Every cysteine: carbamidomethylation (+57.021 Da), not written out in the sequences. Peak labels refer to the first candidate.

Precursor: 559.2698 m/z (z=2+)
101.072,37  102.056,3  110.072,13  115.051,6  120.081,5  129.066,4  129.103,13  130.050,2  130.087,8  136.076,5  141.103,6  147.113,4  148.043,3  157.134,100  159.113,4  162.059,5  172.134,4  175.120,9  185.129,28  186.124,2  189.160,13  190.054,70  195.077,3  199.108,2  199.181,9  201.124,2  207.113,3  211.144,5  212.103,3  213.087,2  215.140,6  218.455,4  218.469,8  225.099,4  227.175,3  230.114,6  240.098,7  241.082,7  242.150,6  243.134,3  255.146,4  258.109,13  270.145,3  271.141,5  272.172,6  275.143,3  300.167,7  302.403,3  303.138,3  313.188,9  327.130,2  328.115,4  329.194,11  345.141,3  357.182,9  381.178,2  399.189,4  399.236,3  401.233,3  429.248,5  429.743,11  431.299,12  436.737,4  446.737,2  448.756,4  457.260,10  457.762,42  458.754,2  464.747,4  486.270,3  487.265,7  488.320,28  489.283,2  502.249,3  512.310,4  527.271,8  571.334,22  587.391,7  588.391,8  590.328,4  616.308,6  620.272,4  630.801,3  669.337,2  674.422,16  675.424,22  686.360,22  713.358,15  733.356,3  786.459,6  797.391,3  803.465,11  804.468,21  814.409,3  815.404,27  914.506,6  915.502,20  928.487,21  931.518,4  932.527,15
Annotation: 102.056 = imm E, 162.059 = a1, 175.120 = y1, 190.054 = b1, 255.146 = y2-NH3, 272.172 = y2, 275.143 = a2, 303.138 = b2, 329.194 = y3, 464.747 = y7++, 527.271 = p-CH4SO++, 571.334 = y4, 669.337 = y5-NH3, 686.360 = y5, 797.391 = y6-H2O, 815.404 = y6, 928.487 = y7
Possible identities:
- [+42.0106]-M[+15.9949]IEDK[+114.0429]GPR (almost certain)
Formula: C45H76N14O17S; Precursor mass error: +1.5 ppm; Observed mass: 1116.525 Da

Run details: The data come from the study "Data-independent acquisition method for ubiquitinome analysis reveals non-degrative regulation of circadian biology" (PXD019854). The biological material was derived from Homo sapiens. The sample was digested using trypsin. Mass spectrometer Q Exactive, fragmentation HCD.